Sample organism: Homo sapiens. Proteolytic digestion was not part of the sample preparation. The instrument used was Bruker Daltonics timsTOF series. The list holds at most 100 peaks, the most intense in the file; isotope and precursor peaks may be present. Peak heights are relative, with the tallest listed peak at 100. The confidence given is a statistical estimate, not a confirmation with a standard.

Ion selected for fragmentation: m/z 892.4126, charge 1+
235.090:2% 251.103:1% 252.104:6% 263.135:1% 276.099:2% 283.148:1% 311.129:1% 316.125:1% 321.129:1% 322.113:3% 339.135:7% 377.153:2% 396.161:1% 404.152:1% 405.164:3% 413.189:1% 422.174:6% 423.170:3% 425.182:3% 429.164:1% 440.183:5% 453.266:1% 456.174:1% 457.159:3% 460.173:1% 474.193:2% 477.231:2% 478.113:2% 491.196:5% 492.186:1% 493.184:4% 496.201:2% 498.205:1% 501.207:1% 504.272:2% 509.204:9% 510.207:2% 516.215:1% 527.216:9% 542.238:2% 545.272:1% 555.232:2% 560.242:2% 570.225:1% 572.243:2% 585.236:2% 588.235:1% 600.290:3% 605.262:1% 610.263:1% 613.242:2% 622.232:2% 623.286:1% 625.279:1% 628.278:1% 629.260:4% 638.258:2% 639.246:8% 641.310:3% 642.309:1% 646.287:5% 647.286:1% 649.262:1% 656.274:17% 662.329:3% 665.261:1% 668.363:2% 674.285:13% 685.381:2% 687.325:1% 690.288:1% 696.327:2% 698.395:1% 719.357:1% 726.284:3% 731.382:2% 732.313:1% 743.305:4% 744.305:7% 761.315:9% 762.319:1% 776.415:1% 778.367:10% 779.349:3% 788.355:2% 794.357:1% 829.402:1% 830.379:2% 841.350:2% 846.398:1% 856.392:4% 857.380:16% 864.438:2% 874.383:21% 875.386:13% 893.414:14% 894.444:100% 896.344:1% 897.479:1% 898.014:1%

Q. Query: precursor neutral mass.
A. That works out to 891.405 Da: (m/z − 1.00728) × 1.

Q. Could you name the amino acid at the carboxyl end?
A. Leucine or isoleucine, i.e. L/I.

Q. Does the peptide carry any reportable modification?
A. None.

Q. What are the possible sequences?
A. NHSTSFSL, probability 0.99

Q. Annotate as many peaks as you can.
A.
641.310: y6
778.367: y7 +H
252.104: b2 +NH
339.135: b3 +S
440.183: b4 +T
527.216: b5 +S
674.285: b6 +F
761.315: b7 +S
422.174: b4-H2O
509.204: b5-H2O
656.274: b6-H2O
743.305: b7-H2O
646.287: a6
423.170: b4-H2O M+1
510.207: b5-H2O M+1
642.309: y6 M+1
647.286: a6 M+1
762.319: b7 M+1

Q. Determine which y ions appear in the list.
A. y6 and y7.

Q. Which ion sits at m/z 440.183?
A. m/z 440.183 is labelled b4, which refers to the first 4 residues (NHST), charge 1+.